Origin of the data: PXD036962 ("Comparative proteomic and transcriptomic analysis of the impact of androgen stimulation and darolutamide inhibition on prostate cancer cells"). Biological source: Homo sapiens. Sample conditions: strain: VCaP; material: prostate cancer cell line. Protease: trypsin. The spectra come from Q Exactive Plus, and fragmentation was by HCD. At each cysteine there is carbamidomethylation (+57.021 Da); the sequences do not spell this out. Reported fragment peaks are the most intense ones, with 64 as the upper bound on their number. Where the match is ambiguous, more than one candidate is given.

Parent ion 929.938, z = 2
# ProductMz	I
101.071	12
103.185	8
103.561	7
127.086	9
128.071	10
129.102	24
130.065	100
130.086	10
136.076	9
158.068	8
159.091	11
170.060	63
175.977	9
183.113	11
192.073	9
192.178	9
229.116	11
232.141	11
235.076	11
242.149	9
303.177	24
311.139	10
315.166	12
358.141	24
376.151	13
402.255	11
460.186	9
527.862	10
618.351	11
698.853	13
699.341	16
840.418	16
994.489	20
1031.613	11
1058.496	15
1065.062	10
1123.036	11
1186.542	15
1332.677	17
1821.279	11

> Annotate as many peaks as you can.
imm Q: 101.071
imm Y: 136.076
b2: 229.116
y2: 232.141
y3: 303.177
b3-H2O: 358.141
b3: 376.151
y13(2+): 698.853
y8: 840.418
y10-CH4SO: 994.489
y10: 1058.496
y11: 1186.542

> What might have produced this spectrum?
EVM[Oxidation]SPLQAM[Oxidation]SSYTVAGR 99%

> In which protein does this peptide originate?
Neurolysin, mitochondrial (NLN, Q9BYT8), residues 29 to 45.

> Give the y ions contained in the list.
y2, y3, y8, y10, y11 and y13.